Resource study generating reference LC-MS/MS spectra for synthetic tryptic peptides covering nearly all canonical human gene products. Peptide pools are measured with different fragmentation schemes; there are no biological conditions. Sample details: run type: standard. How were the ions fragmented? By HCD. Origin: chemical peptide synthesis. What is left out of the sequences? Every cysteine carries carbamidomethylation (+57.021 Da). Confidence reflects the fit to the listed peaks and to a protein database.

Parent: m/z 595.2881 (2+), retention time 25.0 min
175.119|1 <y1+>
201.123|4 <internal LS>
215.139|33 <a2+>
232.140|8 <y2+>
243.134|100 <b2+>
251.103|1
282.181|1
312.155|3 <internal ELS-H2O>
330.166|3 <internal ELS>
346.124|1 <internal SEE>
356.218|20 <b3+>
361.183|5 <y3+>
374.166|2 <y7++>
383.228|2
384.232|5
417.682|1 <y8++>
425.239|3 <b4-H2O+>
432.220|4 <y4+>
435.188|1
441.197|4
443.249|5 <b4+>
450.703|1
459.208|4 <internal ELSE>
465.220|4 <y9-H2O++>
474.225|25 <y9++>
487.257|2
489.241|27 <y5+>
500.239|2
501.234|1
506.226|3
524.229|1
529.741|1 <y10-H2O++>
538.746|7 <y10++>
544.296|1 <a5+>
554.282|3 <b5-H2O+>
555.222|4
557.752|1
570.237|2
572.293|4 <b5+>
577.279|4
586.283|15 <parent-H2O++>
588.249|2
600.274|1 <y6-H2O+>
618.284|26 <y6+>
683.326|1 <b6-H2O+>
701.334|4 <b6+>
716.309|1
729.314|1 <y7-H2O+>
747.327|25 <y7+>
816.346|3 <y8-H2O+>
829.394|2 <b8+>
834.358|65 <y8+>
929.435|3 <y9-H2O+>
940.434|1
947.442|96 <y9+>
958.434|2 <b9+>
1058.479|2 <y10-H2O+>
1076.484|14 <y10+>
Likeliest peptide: IELSEEGAEGR
Reliability: 0.99
Elemental formula: C48H80N14O21
Cleavages seen: 10 of 10
Precursor neutral mass: 1188.562 Da